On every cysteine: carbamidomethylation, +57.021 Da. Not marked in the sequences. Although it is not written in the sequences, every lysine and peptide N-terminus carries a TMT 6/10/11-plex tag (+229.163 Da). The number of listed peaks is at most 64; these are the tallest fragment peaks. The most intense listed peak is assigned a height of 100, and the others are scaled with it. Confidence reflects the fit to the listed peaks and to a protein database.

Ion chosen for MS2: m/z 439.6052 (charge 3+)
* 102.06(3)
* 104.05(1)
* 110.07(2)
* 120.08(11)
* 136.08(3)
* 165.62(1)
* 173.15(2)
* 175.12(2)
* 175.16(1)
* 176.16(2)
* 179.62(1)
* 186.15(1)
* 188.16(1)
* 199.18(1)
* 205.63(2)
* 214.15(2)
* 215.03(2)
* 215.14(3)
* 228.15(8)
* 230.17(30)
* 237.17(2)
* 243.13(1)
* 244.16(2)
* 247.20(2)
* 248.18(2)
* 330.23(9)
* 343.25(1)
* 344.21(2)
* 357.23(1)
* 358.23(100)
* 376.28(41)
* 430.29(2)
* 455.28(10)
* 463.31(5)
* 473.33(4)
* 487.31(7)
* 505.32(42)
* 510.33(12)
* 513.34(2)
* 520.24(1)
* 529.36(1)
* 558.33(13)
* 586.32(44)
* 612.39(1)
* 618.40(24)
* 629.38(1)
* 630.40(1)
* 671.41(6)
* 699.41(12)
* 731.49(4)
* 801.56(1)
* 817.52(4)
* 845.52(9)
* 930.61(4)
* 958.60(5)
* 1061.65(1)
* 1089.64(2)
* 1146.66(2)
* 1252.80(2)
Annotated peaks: [(376.28, "y1"), (505.32, "y2"), (618.40, "y3"), (731.49, "y4"), (358.23, "b1"), (455.28, "b2"), (586.32, "b3"), (699.41, "b4"), (487.31, "y2-H2O"), (244.16, "y2-H2O++"), (330.23, "a1"), (558.33, "a3"), (671.41, "a4"), (215.14, "LE-CO internal"), (243.13, "LE internal"), (102.06, "immonium E"), (104.05, "immonium M"), (230.17, "intact tag")]
Candidate sequences:
1) QPMILEK - near certain, 99%
Molecular formula: C54[13C]8H107N11[15N]2O15S; Calculated monoisotopic mass: 1315.7939 Da; Intensity explained: 76%; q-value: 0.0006; Protein match: Elongation factor Tu, mitochondrial (TUFM, P49411); Protein positions: 415-421; Measured neutral mass: 1315.794 Da

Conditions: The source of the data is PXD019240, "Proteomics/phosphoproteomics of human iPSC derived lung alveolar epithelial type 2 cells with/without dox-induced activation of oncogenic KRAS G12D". Species sampled: Homo sapiens. Tryptic digestion, TMT 10-plex labelling of eight samples, pooling, basic reversed-phase HPLC into 12 fractions; each fraction analysed directly for proteome and after phosphopeptide enrichment; HCD on Q Exactive HF-X; MaxQuant/Andromeda peak lists. Experimental condition: strain: iPSC line with NKX2-1 GFP and SFTPC tdTomato reporters; material: iPSC-derived alveolar epithelial type 2 cells; genotype: doxycycline-inducible KRAS G12D in AAVS1; extract: whole proteome; tmt mix: doxycycline vs vehicle. The sample was digested using trypsin. The mass spectrometer was Q Exactive HF-X. Fragment m/z values are singly charged equivalents where a charge could be assigned, and as recorded otherwise.